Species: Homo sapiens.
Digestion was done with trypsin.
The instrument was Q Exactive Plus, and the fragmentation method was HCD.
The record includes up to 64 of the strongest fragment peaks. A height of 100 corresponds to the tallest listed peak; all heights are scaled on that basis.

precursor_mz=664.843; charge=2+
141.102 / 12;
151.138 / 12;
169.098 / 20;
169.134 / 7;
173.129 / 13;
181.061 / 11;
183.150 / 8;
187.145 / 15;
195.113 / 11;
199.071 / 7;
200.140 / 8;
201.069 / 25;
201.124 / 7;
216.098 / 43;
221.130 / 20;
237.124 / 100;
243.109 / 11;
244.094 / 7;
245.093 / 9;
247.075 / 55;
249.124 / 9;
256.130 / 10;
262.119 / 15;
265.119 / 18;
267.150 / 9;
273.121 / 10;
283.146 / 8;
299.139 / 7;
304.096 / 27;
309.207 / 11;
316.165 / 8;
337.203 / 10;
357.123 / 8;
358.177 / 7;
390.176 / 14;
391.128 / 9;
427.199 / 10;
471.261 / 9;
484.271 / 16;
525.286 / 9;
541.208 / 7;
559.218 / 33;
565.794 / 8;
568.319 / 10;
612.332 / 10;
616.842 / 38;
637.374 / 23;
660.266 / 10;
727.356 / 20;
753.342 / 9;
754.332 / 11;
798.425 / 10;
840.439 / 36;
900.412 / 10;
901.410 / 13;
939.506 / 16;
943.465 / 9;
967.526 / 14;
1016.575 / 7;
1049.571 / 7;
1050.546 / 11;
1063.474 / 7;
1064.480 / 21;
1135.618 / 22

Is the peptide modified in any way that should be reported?
Yes, record a SILAC label on K11.

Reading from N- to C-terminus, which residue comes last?
Lysine, written K.

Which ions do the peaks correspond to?
840.439 [y7]; 727.356 [y6]; 939.506 [y8]; 484.271 [y4]; 262.119 [b2]; 390.176 [b3]; 151.138 [y1]; 1050.546 [y9-NH3]; 612.332 [y5]; 337.203 [y3]; 525.286 [y9-H2O^2]; 245.093 [b2-NH3]

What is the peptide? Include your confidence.
- FNQVLDQFGEK(+4) | very high, 99%

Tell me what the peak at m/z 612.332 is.
The ion y5 gives the peak at m/z 612.332; it corresponds to the last 5 residues (QFGEK), charge 1+.

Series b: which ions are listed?
b2 and b3.

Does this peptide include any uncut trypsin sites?
Zero.